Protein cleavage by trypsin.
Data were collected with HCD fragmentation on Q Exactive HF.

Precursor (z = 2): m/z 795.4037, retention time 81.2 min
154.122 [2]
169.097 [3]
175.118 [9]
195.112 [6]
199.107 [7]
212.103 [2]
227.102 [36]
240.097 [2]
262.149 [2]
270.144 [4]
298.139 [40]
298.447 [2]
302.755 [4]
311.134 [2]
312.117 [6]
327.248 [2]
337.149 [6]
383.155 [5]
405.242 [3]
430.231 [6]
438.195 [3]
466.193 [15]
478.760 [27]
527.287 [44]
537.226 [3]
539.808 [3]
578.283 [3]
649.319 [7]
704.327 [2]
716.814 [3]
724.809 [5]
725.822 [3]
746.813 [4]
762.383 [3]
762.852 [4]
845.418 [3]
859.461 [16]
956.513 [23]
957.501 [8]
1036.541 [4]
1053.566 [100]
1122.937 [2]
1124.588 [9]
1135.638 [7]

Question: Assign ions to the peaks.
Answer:
1053.566 → y11
527.287 → y11^2
298.139 → internal PEA
227.102 → internal PE
478.760 → y10^2
956.513 → y10
859.461 → y9
466.193 → b4
1124.588 → y12
175.118 → y1
199.107 → internal PE-CO
649.319 → y7
430.231 → y9^2
195.112 → internal PP
337.149 → b3
1036.541 → y11-NH3
438.195 → a4
578.283 → y6
169.097 → internal AP
537.226 → b5
212.103 → a2
240.097 → b2

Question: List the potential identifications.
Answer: (-17.03)-QQPEAPPPIASSSAAR [0.99]

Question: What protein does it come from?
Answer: Rhodanese domain-containing protein (CHLRE_01g003550v5, A0A2K3E4W2), residues 169 to 184.

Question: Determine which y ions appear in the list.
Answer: y1, y6, y7, y9, y10, y11 and y12.